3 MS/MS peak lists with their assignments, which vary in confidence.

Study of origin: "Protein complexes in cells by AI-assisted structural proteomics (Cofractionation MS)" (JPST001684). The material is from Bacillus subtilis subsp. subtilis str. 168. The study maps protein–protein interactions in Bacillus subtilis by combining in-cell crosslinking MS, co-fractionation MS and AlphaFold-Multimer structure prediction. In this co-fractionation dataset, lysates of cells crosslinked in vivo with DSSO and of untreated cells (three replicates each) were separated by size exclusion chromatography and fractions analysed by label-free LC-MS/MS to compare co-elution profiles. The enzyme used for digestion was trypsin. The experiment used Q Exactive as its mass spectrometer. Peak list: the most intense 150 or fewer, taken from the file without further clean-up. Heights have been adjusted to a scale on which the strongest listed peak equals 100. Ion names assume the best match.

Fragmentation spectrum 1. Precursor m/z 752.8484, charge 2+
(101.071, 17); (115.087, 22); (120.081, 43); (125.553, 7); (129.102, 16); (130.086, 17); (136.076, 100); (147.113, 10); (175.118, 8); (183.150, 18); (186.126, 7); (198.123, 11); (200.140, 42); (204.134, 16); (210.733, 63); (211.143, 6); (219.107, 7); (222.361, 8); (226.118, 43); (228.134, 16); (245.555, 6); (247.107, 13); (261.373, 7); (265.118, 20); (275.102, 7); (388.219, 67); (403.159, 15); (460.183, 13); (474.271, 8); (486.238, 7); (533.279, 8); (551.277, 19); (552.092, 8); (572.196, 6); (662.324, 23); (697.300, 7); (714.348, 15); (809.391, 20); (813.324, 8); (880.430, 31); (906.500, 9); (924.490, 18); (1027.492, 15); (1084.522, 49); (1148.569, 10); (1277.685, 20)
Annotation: 101.071 = immonium Q; 120.081 = immonium F; 136.076 = immonium Y; 175.118 = y1; 265.118 = a2; 275.102 = b2-H2O; 403.159 = b3-H2O; 460.183 = b4-H2O; 474.271 = y4; 662.324 = y6; 809.391 = y7; 880.430 = y8; 1027.492 = y9; 1084.522 = y10
What it could be:
#1 EYQGFAFGMGVE[+14.0157]R	probable, 85%
Precursor error: +0.4 ppm; Intensity explained: 41%; Residues the ladder does not order: E1-Q3, G8-M9, G10-E12

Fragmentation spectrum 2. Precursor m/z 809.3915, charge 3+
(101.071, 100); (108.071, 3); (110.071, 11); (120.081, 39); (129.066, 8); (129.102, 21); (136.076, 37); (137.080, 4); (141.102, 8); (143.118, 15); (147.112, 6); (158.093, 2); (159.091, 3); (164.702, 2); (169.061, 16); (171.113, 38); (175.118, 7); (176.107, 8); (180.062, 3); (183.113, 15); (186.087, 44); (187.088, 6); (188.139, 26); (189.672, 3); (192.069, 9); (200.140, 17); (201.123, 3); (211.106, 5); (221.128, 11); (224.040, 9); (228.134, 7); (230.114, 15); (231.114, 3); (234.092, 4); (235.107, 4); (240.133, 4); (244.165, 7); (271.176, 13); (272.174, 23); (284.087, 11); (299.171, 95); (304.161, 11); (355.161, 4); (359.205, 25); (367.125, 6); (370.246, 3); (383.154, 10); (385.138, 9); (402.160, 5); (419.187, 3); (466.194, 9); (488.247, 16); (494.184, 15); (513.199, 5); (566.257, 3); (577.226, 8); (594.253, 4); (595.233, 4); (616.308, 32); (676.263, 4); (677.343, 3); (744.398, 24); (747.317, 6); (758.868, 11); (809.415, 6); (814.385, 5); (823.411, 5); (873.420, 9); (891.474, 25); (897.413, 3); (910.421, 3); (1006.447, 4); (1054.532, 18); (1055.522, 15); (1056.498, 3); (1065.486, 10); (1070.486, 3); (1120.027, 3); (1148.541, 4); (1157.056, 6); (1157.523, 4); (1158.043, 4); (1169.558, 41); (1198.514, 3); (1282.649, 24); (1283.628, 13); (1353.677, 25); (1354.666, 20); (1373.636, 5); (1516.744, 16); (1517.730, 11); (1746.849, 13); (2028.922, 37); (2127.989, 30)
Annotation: 101.071 = immonium Q; 120.081 = immonium F; 136.076 = immonium Y; 137.080 = immonium Y M+1; 143.118 = a2; 158.093 = y1-NH3; 171.113 = b2; 175.118 = y1; 186.087 = internal-GQ; 200.140 = internal-QV-CO; 228.134 = internal-QV; 230.114 = internal-TQ; 231.114 = internal-TQ M+1; 235.107 = internal-YA; 271.176 = a3; 272.174 = y2; 284.087 = internal-N[-17.0265]GE; 299.171 = b3; 359.205 = y3; 383.154 = internal-VN[-17.0265]GE; 385.138 = internal-N[-17.0265]GET; 488.247 = y4; 616.308 = y5; 677.343 = y11^2; 744.398 = y6; 758.868 = y12^2; 814.385 = y13-NH3^2; 873.420 = y14^2; 891.474 = y7; 897.413 = b16-NH3^2; 910.421 = b9; 1006.447 = y17-NH3^2; 1054.532 = y8; 1120.027 = y19-NH3^2; 1148.541 = y20-NH3^2; 1157.056 = y20^2; 1169.558 = y9; 1282.649 = y10; 1353.677 = y11; 1516.744 = y12; 2028.922 = y17; 2127.989 = y18
What it could be:
#1 LGQVN[-17.0265]GETQYALDYFKQESPR	uncertain, 60%
#2 LGQVNGETQ[-17.0265]YALDYFKQESPR	outside chance, 10%
Positional isomers that this scan does not fully resolve.

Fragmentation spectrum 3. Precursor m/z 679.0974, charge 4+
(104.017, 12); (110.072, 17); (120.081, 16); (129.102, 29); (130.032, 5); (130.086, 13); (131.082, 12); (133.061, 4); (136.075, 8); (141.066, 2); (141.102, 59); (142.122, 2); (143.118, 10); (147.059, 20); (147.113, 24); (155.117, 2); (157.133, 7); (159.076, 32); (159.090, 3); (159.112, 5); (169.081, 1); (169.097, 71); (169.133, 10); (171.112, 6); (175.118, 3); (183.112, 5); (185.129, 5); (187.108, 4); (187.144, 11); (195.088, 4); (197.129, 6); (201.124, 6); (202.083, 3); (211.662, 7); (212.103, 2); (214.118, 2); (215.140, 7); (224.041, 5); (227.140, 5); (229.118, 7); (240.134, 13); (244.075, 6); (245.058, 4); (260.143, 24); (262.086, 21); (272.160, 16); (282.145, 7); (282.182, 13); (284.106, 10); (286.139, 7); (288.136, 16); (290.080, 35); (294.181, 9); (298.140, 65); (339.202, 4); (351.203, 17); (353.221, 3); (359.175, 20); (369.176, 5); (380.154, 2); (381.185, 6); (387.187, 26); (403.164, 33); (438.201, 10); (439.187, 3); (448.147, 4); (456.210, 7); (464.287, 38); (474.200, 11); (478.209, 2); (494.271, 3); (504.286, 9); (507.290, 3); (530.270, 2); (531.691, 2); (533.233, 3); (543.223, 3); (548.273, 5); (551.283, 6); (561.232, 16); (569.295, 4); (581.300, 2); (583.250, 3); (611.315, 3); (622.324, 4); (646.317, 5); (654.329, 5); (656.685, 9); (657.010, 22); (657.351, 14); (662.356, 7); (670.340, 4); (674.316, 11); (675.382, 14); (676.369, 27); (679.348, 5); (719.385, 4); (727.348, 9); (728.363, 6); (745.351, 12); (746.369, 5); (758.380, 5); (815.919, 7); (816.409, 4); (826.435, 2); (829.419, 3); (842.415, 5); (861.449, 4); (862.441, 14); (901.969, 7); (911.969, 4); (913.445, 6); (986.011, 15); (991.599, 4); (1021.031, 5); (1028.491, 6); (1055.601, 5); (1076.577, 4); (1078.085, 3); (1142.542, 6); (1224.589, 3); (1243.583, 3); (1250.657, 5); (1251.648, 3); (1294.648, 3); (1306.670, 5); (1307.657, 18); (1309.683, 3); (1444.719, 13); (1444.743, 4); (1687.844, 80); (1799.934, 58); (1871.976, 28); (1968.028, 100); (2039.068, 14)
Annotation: 110.072 = immonium H; 120.081 = immonium F; 129.102 = y1-H2O; 130.086 = y1-NH3; 131.082 = a2; 136.075 = immonium Y; 141.066 = b2-H2O; 147.113 = y1; 159.076 = b2; 240.134 = internal-APA; 272.160 = b3; 282.182 = internal-LAP; 286.139 = internal-GID; 294.181 = y2; 339.202 = internal-PALG; 351.203 = y3; 359.175 = internal-C[+71.0371]LA; 369.176 = b4-H2O; 381.185 = internal-GSVH; 387.187 = b4; 403.164 = internal-IDC[+71.0371]; 464.287 = y4; 474.200 = internal-DC[+71.0371]LA; 543.223 = b5-H2O; 561.232 = b5; 654.329 = y12^2; 657.010 = y19^3; 657.351 = y19^3 M+1; 674.316 = b6; 676.369 = y6; 727.348 = b7-H2O; 745.351 = b7; 815.919 = y15^2; 842.415 = b8; 862.441 = y8; 913.445 = b9; 1250.657 = y11; 1306.670 = y25^2; 1307.657 = y12; 1444.719 = y13; 1687.844 = y16; 1871.976 = y18
What it could be:
#1 TGIDC[+71.0371]LAPALGSVHGPYKGEPN[+0.9840]LGFK	probable, 85%